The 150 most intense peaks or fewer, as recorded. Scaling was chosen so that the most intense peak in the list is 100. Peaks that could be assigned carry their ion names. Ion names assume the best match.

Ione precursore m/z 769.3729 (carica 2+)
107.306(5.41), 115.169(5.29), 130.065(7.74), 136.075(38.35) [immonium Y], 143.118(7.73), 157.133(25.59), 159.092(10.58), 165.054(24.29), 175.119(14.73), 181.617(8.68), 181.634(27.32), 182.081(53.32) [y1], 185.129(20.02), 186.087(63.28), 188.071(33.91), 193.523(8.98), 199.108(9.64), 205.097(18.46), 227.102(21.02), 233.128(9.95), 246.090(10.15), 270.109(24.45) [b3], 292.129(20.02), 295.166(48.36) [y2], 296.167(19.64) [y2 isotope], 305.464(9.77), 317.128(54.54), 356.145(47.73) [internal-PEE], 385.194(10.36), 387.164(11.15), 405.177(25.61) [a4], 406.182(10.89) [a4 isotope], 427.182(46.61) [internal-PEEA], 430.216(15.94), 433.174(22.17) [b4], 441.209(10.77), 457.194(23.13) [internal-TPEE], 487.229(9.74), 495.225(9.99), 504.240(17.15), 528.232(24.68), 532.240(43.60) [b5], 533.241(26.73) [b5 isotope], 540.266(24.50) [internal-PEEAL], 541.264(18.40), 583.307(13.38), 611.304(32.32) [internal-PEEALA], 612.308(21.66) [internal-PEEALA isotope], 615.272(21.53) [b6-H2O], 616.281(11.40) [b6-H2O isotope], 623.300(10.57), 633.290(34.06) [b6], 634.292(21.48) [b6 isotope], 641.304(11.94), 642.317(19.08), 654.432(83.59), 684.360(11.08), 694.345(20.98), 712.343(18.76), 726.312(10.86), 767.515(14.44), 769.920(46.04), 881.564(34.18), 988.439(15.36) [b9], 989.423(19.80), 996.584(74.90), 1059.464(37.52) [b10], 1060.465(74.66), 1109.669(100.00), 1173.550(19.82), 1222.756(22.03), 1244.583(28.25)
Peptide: DGPYVTPEEALAIY (very strong, 99%)
Matched intensity: 36% | Bond coverage: 8 of 13 | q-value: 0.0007 | Order not fixed by the main ion series: D1-P3, P7-E9, L11-A12

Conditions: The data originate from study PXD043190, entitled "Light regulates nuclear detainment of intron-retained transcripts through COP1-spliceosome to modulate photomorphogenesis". Sample origin: Arabidopsis thaliana. Sample conditions: genotype: DCS2 overexpression (YFP tag); treatment: immunoprecipitation bait DCS2 (YFP tag). enzyme=trypsin. How were the spectra acquired? On Orbitrap Fusion, using HCD.